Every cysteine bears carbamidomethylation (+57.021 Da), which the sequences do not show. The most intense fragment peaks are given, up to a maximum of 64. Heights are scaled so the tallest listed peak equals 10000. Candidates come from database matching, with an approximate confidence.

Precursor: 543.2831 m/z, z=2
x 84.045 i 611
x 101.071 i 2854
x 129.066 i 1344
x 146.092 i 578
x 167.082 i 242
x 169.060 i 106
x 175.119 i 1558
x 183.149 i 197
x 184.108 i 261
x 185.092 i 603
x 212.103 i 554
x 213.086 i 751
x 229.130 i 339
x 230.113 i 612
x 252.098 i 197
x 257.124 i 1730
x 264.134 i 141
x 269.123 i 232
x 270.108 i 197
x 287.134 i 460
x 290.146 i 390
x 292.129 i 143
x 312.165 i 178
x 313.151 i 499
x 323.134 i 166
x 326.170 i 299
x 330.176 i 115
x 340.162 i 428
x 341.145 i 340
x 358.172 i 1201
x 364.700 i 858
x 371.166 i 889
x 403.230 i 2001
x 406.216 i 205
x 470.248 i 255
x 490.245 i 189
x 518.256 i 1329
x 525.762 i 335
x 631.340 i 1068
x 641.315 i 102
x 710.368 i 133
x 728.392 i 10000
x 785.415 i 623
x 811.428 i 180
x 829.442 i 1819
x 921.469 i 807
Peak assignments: y1 +R (175.119) | y2 +D (290.146) | y3 +I (403.230) | y4 +D (518.256) | y5 +L (631.340) | y6 +P (728.392) | y6++ (364.700) | y7 +T (829.442) | b2 +AG (129.066) | b3 +Q (257.124) | b4 +T (358.172) | y7-H2O (811.428) | y7-H2O++ (406.216) | y8-H2O++ (470.248) | b4-H2O (340.162) | b4-NH3 (341.145) | a2 (101.071) | a3 (229.130) | a4 (330.176) | internal QT-H2O (212.103) | internal QT (230.113) | internal GQT-H2O (269.123) | internal GQT (287.134) | internal PLD (326.170) | imm(Q-NH3) (84.045)
Proposed peptide: AGQTPLDIDR (99%)
Modifications: none
Backbone bonds with an ion: 8 of 9
Source protein: Amine oxidase (SMACR_08598, A0A8S8ZVK4)
Protein's organism: Sordaria macrospora
Observed mass: 1084.552 Da

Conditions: The sample analysed here came from Sordaria macrospora. Recorded for this sample: strain: R19027 (wild type); genotype: wild type; genome: PRJNA391581; material: mycelium; time: 7 days; medium: BMM liquid medium; method: trypsin digestion, pH 8. Proteolysis was carried out with trypsin.